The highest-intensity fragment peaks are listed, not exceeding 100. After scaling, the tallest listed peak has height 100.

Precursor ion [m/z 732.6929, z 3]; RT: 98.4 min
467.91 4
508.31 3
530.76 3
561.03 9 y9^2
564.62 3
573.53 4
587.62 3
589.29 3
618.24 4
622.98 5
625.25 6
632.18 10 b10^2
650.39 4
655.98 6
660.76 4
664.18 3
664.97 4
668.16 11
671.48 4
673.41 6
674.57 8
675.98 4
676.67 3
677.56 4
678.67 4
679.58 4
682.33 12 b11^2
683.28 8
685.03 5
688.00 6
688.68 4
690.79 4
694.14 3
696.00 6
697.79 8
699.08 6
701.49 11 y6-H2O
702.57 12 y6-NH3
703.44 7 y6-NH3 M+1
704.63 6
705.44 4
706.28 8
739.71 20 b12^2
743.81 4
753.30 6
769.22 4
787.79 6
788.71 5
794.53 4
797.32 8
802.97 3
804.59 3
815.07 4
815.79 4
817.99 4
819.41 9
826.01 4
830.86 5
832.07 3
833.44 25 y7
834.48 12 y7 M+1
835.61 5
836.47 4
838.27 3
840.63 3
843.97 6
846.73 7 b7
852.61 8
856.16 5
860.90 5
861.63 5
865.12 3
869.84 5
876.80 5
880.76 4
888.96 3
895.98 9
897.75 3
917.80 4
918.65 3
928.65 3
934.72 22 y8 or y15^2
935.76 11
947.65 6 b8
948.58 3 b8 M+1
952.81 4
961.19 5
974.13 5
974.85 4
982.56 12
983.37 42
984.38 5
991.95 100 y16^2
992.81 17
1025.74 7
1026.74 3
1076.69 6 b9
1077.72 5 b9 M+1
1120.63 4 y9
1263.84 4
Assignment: TINFEKLTEWTNPNTMEK (confident)
Elemental formula: C97H150N24O32S
Calculated mass: 2195.0569 Da
Share of listed intensity explained: 37%

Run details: The sample under study is from Gallus gallus. Sample details: strain: Lohmann Tradition laying hens; material: egg vitelline membrane; time: 0 days (freshly laid); treatment: none (freshly laid). Cleavage enzyme: trypsin. The instrument used was LTQ Orbitrap Velos. The fragment scans are low resolution (about ±0.5 m/z).